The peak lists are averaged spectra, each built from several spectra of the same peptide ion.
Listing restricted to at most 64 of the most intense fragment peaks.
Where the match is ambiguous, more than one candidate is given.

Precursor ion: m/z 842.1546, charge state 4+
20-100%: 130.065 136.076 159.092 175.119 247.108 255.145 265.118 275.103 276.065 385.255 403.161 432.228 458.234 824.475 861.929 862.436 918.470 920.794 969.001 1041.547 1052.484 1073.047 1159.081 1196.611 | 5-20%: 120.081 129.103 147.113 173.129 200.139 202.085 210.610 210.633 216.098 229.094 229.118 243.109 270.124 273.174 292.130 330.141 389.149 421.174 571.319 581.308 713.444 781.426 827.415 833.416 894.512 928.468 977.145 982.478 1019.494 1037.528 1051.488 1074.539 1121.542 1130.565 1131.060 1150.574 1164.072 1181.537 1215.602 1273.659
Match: EYQWTNNIGDAHTIGTRPDNGMLSLGVSYR (prob. 0.99)
PTMs: none
Elemental formula: C145H221N43O48S
Theoretical neutral mass: 3364.5895 Da
From protein: Outer membrane protein A (ompA, P0A910)
Position in protein: 161-190
Peaks accounted for: 1159.08 y22(2+), 175.12 y1, 265.12 a2, 136.08 Y immonium, 969.00 y18(2+), 403.16 b3-H2O, 862.44 y16(2+) M+1, 159.09 W immonium, 1073.05 y20(2+), 275.10 b2-H2O, 918.47 y17(2+), 861.93 y16(2+), 1196.61 y11, 1037.53 y19(2+), 292.13 YQ internal, 216.10 TN internal, 229.09 NN internal, 1131.06 y21(2+) M+1, 581.31 y5, 1150.57 y22-NH3(2+), 421.17 b3, 330.14 TNN internal, 781.43 y7, 1019.49 b18-NH3(2+), 982.48 y27(3+), 1215.60 y23(2+), 1121.54 y21-H2O(2+), 894.51 y8, 833.42 y15(2+), 1130.57 y21(2+)

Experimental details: The specimen is from Escherichia coli. Fragmentation method: HCD.